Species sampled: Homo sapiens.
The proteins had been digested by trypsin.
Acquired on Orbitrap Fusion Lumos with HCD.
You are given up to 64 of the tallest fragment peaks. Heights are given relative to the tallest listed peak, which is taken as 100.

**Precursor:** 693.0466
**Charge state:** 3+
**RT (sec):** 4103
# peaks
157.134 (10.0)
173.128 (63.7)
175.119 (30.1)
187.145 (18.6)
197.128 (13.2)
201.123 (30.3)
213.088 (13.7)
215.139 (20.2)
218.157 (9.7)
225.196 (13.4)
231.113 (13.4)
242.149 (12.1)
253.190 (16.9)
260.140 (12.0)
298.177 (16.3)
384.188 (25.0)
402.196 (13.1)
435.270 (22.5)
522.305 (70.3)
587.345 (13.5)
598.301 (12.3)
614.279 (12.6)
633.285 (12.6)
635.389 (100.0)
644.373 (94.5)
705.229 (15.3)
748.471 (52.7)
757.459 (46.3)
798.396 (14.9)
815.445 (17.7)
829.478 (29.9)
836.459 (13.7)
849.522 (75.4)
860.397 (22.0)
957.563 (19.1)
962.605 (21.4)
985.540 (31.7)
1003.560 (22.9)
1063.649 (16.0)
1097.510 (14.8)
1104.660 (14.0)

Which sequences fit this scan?
1. SLSNPDIASETLTLLSFLR (prob. 0.99)

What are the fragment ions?
m/z 175.119: y1
m/z 435.270: y3
m/z 522.305: y4
m/z 635.389: y5
m/z 748.471: y6
m/z 849.522: y7
m/z 962.605: y8
m/z 1063.649: y9
m/z 201.123: b2
m/z 402.196: b4
m/z 614.279: b6
m/z 798.396: b8
m/z 384.188: b4-H2O
m/z 1097.510: b11-H2O
m/z 173.128: a2
m/z 187.145: internal TL-CO
m/z 197.128: internal TL-H2O
m/z 213.088: internal PD
m/z 215.139: internal TL